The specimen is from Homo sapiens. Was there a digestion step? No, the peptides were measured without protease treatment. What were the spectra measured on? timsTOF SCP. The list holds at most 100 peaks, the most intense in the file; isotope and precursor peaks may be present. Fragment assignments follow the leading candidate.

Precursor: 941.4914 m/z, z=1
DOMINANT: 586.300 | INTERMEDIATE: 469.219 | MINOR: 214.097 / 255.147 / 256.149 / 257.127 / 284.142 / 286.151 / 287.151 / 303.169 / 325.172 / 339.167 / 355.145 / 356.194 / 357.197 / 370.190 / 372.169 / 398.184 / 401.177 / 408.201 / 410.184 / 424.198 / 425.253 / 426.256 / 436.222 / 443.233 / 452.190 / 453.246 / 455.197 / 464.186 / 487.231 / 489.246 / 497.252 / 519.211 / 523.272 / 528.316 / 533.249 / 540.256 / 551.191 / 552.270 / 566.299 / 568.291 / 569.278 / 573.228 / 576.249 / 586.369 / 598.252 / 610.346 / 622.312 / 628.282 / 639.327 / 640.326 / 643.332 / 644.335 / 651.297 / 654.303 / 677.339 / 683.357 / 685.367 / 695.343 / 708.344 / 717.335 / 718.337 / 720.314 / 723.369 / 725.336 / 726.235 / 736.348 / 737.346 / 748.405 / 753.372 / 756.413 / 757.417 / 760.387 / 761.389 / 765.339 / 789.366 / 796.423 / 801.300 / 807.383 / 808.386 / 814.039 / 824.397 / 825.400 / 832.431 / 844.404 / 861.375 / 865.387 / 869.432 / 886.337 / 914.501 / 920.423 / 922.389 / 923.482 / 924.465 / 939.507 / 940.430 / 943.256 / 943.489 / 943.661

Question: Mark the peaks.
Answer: 303.169 = y3 +NAV, 489.246 = y4 +W, 586.300 = y5 +P, 685.367 = y6 +V, 756.413 = y7 +A, 257.127 = b3 +GQA, 356.194 = b4 +V, 453.246 = b5 +P, 639.327 = b6 +W, 753.372 = b7 +N, 824.397 = b8 +A, 569.278 = y5-NH3, 339.167 = b4-NH3, 436.222 = b5-NH3, 736.348 = b7-NH3, 807.383 = b8-NH3, 425.253 = a5, 796.423 = a8, 923.482 = p-H2O, 924.465 = p-NH3, 256.149 = PW-CO internal, 284.142 = PW internal, 372.169 = WNA internal, 398.184 = PWN internal, 469.219 = PWNA internal, 497.252 = VPWN internal, 357.197 = b4 M+1, 640.326 = b6 M+1, 757.417 = y7 M+1, 808.386 = b8-NH3 M+1, 825.400 = b8 M+1

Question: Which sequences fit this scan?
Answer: GQAVPWNAV, probability 99%